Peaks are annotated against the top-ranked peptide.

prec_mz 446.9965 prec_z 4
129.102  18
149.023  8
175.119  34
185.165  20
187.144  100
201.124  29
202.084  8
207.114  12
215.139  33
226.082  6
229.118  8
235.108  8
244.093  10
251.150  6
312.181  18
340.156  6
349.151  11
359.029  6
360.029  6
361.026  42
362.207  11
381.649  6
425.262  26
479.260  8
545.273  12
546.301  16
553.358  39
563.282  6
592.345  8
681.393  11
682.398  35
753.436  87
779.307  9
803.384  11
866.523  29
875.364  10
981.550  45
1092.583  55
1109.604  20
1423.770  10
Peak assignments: 175.119 = y1 +R; 312.181 = y2 +H; 425.262 = y3 +L; 553.358 = y4 +K; 682.398 = y5 +E; 753.436 = y6 +A; 866.523 = y7 +I; 981.550 = y8 +D; 1109.604 = y9 +Q; 1423.770 = y12 +SNI; 215.139 = b2 +TI; 362.207 = b3 +F; 563.282 = b5 +SN; 1092.583 = y9-NH3; 546.301 = y9-H2O++; 545.273 = b5-H2O; 187.144 = a2; 201.124 = DI-CO internal; 202.084 = SN internal; 207.114 = FS-CO internal; 229.118 = DI internal; 235.108 = FS internal; 244.093 = QD internal; 251.150 = LH internal; 349.151 = FSN internal
Leading candidate: TIFSNIQDIAEKLHR
Reliability: high, 99%
Lower-ranked matches: none
Molecular formula: C79H129N23O24; Precursor error: -0.7 ppm; Intensity explained: 79%; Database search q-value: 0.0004; Protein's organism: Saccharomyces cerevisiae; Precursor neutral mass: 1783.957 Da; Order not fixed by the main ion series: T1-I2, S4-N5

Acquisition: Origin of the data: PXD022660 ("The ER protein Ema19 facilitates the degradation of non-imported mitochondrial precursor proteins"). Organisms in this study: Chlamydomonas reinhardtii and Saccharomyces cerevisiae. Conditions of this sample: material: cell lysate; medium: full medium with 2% glucose; extract: GFP-Trap co-immunoprecipitation, on-bead tryptic digest. For digestion, trypsin was used. The instrument used was Q Exactive HF. These are deconvoluted peaks, so an ion of higher charge, the precursor included, can appear at its 1+ m/z.